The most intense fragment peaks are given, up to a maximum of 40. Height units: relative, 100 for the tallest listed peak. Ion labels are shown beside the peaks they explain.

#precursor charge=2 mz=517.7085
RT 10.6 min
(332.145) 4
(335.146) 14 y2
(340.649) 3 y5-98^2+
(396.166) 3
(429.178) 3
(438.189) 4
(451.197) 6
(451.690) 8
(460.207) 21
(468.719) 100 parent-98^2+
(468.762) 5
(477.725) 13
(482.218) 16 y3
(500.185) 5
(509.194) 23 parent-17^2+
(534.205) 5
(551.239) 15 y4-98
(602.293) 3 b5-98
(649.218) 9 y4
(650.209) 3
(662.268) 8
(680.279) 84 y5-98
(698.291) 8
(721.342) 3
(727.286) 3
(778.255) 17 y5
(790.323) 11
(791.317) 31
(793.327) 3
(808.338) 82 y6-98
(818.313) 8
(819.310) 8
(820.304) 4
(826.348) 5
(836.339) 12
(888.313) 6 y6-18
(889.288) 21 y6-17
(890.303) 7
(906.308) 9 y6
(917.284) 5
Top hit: KQES[+79.9663]FC[+57.0215]R
Assignment confidence: 99%
Mods: phosphorylation on S4 and carbamidomethylation on C6
Molecular formula: C39H64N13O16PS
Theoretical neutral mass: 1033.4052 Da
Error: -2.7 ppm
Share of listed intensity explained: 67%
Cleavages seen: 5 of 6
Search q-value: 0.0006
Precursor neutral mass: 1033.402 Da
Residues the ladder does not order: C6-R7

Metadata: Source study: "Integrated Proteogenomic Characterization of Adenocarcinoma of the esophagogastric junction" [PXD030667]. The sample originates from Homo sapiens. The protease here was trypsin. The instrument used was autoflex.